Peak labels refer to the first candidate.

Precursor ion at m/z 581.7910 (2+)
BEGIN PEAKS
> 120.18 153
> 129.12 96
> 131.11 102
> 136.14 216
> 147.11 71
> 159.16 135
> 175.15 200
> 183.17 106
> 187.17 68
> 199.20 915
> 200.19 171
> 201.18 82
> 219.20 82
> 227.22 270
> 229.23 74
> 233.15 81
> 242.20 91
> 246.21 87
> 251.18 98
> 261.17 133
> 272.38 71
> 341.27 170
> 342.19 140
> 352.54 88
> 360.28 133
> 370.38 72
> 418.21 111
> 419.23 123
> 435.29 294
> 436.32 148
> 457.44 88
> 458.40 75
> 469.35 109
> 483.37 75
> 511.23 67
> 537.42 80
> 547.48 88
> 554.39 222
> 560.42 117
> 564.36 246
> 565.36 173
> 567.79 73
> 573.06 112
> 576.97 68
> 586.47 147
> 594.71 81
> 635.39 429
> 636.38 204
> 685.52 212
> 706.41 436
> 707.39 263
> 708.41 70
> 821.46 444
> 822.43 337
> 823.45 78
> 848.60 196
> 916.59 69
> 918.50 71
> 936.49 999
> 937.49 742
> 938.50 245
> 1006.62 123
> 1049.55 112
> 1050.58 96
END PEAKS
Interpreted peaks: 175.15 y1; 435.29 y3; 564.36 y4; 635.39 y5; 706.41 y6; 821.46 y7; 936.49 y8; 1049.55 y9; 227.22 b2; 918.50 y8-H2O; 511.23 b5-NH3; 199.20 a2; 573.06 prec-H2O 2+; 136.14 Imm-Y; 636.38 y5 isotope; 707.39 y6 isotope; 937.49 y8 isotope
Possible peptides:
#1 LLDN(+0.98)AAEPYR	98%
PTMs: deamidation on N4
Molecular formula: C51H79N13O18
Monoisotopic mass: 1161.5666 Da
Error: +0.7 ppm
Backbone bonds with an ion: 8 of 9
Observed mass: 1161.567 Da
Stretches of unproven order: P8-Y9

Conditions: The proteins had been digested by trypsin. The peptide ions were fragmented by HCD; the mass spectrometer was Orbitrap Fusion. Expect fragment mass errors of up to 0.5 m/z.